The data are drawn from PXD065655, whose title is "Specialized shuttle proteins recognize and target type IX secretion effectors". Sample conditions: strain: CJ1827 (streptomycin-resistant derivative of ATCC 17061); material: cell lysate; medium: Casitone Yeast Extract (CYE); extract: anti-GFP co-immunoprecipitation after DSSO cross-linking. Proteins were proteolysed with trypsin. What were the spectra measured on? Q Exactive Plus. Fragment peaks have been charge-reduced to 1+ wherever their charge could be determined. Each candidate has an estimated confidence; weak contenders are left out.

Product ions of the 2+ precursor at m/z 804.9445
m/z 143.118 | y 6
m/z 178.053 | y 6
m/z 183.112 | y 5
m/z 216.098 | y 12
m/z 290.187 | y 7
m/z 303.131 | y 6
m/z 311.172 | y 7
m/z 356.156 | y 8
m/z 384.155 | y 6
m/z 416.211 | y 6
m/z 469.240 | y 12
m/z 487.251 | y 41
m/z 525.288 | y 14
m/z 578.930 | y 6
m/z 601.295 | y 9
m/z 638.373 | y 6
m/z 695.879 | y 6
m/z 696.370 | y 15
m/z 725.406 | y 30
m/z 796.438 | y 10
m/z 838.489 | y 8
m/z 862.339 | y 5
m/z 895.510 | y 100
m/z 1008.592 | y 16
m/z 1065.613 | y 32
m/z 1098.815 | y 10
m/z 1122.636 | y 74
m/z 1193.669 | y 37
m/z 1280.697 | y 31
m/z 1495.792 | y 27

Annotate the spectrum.
183.112: b2-H2O
216.098: int SQ
303.131: int SQS
311.172: b3-H2O
416.211: b4
469.240: b5-H2O
487.251: b5
525.288: y4
601.295: b7
638.373: y5
695.879: y14-H2O²⁺
696.370: b8-H2O
725.406: y6
796.438: p-NH3²⁺
838.489: y7
895.510: y8
1008.592: y9
1065.613: y10
1122.636: y11
1193.669: y12
1280.697: y13
1495.792: y15

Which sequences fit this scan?
ISQSAGGIGLSIHNVR - 99%

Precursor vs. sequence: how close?
The theoretical value, m/z 804.9445, yields a relative error of +0.1 ppm.

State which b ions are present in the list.
b4, b5 and b7.